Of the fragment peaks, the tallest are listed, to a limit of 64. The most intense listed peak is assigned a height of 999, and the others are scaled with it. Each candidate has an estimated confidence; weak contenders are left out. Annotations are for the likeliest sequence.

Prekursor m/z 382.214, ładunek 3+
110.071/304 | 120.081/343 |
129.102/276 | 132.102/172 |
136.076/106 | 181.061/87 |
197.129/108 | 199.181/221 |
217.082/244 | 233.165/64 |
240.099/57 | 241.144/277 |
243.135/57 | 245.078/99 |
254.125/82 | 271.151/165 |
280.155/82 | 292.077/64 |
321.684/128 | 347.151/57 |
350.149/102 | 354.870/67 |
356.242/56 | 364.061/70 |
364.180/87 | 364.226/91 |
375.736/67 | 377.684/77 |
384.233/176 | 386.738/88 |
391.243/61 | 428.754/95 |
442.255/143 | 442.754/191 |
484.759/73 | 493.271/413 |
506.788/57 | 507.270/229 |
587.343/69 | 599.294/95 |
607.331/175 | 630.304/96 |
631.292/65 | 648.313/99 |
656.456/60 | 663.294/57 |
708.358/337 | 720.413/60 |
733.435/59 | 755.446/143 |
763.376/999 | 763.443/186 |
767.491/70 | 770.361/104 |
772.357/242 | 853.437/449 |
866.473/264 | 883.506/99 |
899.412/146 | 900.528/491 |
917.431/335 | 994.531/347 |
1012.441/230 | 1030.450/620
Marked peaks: 132.10 -> y1; 243.14 -> y2-H2O; 254.13 -> b2-NH3; 271.15 -> b2; 356.24 -> a3; 384.23 -> b3; 391.24 -> b6++; 442.75 -> b7++; 506.79 -> y8-H2O++; 507.27 -> b8++; 630.30 -> y5-H2O; 631.29 -> y5-NH3; 648.31 -> y5; 866.47 -> b7-H2O
Likeliest peptide: NRLLQRCEL
Confidence: almost certain, 99%
Competing matches: n/a
Chemical formula: C47H85N17O14S
Calculated monoisotopic mass: 1143.6183 Da
Intensity explained: 16%
Source protein: Plakophilin-3 (PKP3, Q9Y446)
Position in protein: 612-620

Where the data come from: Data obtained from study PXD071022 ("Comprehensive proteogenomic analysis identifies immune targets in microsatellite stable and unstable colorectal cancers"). The sample was taken from Homo sapiens. Sample details: material: primary tumor tissue (colon); clinical group: colorectal adenocarcinoma; extract: HLA class I peptides (W6/32 immunoprecipitation). Protease: none. Note that the instrument was Orbitrap Ascend.